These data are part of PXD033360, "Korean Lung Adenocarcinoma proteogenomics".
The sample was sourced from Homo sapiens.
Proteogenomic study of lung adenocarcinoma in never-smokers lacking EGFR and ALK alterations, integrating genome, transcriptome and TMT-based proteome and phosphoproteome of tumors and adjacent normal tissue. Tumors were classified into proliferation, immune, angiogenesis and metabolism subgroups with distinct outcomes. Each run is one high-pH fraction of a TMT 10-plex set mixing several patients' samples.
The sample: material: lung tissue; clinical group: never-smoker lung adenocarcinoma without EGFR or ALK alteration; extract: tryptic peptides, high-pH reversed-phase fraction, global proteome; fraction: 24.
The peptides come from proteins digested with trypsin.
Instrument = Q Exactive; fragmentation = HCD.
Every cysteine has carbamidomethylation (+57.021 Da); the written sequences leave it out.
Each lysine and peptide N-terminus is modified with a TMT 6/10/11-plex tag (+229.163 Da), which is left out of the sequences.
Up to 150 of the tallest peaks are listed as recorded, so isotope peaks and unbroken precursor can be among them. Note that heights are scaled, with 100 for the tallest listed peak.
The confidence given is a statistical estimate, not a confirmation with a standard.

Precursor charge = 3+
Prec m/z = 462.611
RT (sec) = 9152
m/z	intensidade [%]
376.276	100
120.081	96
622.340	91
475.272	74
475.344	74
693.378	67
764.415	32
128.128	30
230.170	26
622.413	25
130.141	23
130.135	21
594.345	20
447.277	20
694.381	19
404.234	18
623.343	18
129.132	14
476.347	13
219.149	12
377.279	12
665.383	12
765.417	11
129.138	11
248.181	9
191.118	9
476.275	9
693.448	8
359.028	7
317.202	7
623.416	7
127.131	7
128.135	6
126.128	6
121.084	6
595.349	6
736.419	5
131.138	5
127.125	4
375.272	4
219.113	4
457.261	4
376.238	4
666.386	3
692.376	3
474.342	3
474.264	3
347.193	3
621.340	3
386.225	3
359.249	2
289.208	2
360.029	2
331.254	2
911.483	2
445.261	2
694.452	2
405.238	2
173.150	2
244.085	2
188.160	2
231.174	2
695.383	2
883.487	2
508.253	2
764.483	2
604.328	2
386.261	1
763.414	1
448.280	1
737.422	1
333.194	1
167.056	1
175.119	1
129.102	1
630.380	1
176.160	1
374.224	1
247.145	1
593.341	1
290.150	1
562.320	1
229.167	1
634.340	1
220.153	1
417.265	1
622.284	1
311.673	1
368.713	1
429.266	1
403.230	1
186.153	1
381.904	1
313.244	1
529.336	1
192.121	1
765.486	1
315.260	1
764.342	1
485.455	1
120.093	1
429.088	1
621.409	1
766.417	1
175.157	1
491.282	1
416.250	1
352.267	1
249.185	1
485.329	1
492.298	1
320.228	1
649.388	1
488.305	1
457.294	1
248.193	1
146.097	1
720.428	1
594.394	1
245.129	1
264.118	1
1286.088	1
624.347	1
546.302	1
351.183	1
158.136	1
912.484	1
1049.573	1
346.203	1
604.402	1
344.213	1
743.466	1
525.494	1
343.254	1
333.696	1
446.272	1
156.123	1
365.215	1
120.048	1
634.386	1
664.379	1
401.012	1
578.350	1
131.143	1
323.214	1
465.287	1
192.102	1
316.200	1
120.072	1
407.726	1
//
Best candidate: SSAFAAFVK
Confidence: confident
Competing matches: nothing close
Modifications: only the fixed ones; Elemental formula: C60[13C]8H106N12[15N]2O16; Calculated monoisotopic mass: 1384.8120 Da; Intensity explained: 92%; Backbone bonds with an ion: 8 of 8; Protein match: Complement C3 (C3, P01024); Location: 1063-1071; Taxon: Homo sapiens; Peptide ends: one end was not made by the enzyme; Stretches of unproven order: none
Peak assignments: 120.081 is imm. F; 121.084 is imm. F M+1; 126.128 is reporter ion; 127.125 is reporter ion; 127.131 is reporter ion; 128.128 is reporter ion; 128.135 is reporter ion; 129.132 is reporter ion; 129.138 is reporter ion; 130.135 is reporter ion; 130.141 is reporter ion; 131.138 is reporter ion; 131.143 is reporter ion; 191.118 is internal-AF-28; 192.121 is internal-AF-28 M+1; 219.113 is internal-AF; 219.149 is internal-FV-28; 220.153 is internal-FV-28 M+1; 230.170 is whole tag; 231.174 is whole tag M+1; 247.145 is internal-FV; 289.208 is a1; 290.150 is internal-AFA; 317.202 is b1; 359.249 is y1-17; 376.238 is a2; 376.276 is y1; 377.279 is y1 M+1; 386.225 is b2-18; 404.234 is b2; 405.238 is b2 M+1; 447.277 is a3; 448.280 is a3 M+1; 457.261 is b3-18; 475.272 is b3; 475.344 is y2; 476.275 is b3 M+1; 476.347 is y2 M+1; 594.345 is a4; 595.349 is a4 M+1; 604.328 is b4-18; 604.402 is y3-18; 622.340 is b4; 622.413 is y3; 623.343 is b4 M+1; 623.416 is y3 M+1; 624.347 is b4 M+2; 665.383 is a5; 666.386 is a5 M+1; 693.378 is b5; 693.448 is y4; 694.381 is b5 M+1; 694.452 is y4 M+1; 695.383 is b5 M+2; 736.419 is a6; 737.422 is a6 M+1; 764.415 is b6; 764.483 is y5; 765.417 is b6 M+1; 765.486 is y5 M+1; 766.417 is b6 M+2; 883.487 is a7; 911.483 is b7; 912.484 is b7 M+1